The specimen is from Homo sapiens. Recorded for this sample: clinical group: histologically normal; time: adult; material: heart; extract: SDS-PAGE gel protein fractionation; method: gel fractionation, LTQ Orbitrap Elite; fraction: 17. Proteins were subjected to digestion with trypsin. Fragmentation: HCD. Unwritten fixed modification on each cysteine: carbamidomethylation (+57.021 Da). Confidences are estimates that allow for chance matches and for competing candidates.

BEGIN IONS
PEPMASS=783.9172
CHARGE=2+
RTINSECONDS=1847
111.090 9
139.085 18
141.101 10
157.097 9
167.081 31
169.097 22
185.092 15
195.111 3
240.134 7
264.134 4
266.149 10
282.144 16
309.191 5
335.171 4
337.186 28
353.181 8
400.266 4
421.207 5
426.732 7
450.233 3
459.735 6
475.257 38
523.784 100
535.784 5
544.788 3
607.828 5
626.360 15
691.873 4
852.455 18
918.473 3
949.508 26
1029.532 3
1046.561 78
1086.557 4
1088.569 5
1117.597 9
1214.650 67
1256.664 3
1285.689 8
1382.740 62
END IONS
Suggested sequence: [Acetyl]-AAPAPAPPPEPERPK
Est. probability: 99%
Other possibilities: -
Modifications: acetylation on the N-terminus
Cleavages seen: 9 of 14
From protein: Myosin light chain 3 (MYL3, P08590)
Measured neutral mass: 1565.820 Da
Order taken from the database: A1-A2, P9-E10, P11-E12, R13-K15
Fragment ions: 400.27 (y3+), 626.36 (y5+), 852.46 (y7+), 426.73 (y7++), 949.51 (y8+), 475.26 (y8++), 1046.56 (y9+), 523.78 (y9++), 1117.60 (y10+), 1214.65 (y11+), 607.83 (y11++), 1285.69 (y12+), 1382.74 (y13+), 691.87 (y13++), 185.09 (b2+), 282.14 (b3+), 353.18 (b4+), 450.23 (b5+), 1029.53 (y9-NH3+), 167.08 (b2-H2O+), 264.13 (b3-H2O+), 335.17 (b4-H2O+), 157.10 (a2+), 141.10 (internal AP-CO), 169.10 (internal AP), 195.11 (internal PP), 240.13 (internal APA), 266.15 (internal PAP), 337.19 (internal APAP), 421.21 (internal PPPE)